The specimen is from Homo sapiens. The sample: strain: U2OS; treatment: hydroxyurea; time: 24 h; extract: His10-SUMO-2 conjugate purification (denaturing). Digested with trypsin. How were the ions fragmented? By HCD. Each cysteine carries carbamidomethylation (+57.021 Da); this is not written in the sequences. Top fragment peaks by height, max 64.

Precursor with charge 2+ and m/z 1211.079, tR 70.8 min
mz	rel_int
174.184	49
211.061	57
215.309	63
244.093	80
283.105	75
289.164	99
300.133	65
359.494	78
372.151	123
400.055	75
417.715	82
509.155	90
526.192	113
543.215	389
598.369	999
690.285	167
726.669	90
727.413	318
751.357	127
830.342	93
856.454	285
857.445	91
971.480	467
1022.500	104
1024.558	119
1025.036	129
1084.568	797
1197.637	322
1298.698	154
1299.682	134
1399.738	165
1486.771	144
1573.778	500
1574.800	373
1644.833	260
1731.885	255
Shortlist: {"[Carbamyl]-QQQDFSASSTTILDEEPIVNR": "99%"}
Molecular formula: C101H161N29O40; Matched intensity: 73%; Protein: U4/U6.U5 tri-snRNP-associated protein 1 (SART1, O43290); Position in protein: 616-636; Observed mass: 2420.143 Da
Assigned peaks:
| m/z | ion |
|---|---|
| 289.164 | y2 |
| 598.369 | y5 |
| 727.413 | y6 |
| 856.454 | y7 |
| 971.480 | y8 |
| 1084.568 | y9 |
| 1197.637 | y10 |
| 1298.698 | y11 |
| 1399.738 | y12 |
| 1486.771 | y13 |
| 1644.833 | y15 |
| 1731.885 | y16 |
| 300.133 | b2 |
| 543.215 | b4 |
| 690.285 | b5 |
| 857.445 | y16-H2O 2+ |
| 283.105 | b2-NH3 |
| 526.192 | b4-NH3 |
| 830.342 | b7-H2O |
| 244.093 | int. QD |
| 372.151 | int. QQD |